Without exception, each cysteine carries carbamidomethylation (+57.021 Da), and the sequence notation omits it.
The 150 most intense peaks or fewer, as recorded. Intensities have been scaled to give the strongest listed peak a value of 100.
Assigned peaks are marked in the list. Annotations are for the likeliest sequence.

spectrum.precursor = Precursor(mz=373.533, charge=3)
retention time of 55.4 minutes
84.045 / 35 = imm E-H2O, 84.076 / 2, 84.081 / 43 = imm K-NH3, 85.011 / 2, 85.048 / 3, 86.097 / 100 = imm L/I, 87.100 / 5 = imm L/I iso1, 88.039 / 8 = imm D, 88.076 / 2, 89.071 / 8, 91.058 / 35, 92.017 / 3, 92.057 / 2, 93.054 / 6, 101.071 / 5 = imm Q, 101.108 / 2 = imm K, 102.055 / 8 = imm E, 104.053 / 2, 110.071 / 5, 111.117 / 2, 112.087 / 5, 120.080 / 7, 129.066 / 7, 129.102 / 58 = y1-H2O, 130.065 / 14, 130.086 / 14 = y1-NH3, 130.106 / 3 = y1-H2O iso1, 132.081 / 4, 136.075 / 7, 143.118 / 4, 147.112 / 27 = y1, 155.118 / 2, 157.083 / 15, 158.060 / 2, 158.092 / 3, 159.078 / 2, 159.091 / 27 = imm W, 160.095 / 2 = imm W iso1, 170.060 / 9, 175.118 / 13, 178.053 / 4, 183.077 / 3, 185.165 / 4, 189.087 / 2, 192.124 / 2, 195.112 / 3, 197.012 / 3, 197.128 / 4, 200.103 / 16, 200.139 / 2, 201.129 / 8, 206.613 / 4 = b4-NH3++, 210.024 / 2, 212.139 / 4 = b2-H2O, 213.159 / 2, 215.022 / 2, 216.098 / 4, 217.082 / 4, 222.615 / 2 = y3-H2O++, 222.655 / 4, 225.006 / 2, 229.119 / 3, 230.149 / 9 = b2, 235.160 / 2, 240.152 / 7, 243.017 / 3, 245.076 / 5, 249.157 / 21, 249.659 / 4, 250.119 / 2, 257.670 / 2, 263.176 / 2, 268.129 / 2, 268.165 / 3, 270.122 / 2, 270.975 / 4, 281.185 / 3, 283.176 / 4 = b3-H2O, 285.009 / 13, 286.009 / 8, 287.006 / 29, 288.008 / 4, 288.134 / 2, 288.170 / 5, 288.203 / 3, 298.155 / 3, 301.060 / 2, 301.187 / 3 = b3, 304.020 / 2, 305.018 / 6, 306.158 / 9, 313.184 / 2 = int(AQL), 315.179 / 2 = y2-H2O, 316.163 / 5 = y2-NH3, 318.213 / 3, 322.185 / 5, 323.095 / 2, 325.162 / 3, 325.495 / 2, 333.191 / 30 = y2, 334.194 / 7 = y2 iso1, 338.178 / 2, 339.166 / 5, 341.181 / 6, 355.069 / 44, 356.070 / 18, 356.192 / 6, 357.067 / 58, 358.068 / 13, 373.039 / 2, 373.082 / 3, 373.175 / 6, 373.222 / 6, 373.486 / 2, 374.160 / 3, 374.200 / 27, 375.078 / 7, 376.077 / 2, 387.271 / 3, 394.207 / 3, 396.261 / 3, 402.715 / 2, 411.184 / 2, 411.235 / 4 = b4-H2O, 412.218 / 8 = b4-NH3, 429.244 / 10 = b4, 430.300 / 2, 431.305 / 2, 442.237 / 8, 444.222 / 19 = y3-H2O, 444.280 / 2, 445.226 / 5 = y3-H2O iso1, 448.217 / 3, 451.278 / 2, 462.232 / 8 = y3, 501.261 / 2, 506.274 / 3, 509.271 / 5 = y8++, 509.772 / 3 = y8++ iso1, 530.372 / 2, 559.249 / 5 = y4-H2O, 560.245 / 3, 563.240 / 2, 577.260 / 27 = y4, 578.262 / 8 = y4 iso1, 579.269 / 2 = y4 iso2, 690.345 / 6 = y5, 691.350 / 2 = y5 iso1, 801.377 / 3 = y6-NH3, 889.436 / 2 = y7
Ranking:
  TKAQLDEWK, 99%
Modifications: none | Theoretical neutral mass: 1117.5768 Da | Matched intensity: 44% | Backbone bonds with an ion: 8 of 8 | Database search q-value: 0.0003 | Measured neutral mass: 1117.577 Da

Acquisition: Species listed for the study: Homo sapiens and Mus musculus. Proteins were proteolysed with trypsin. Recorded on Q Exactive.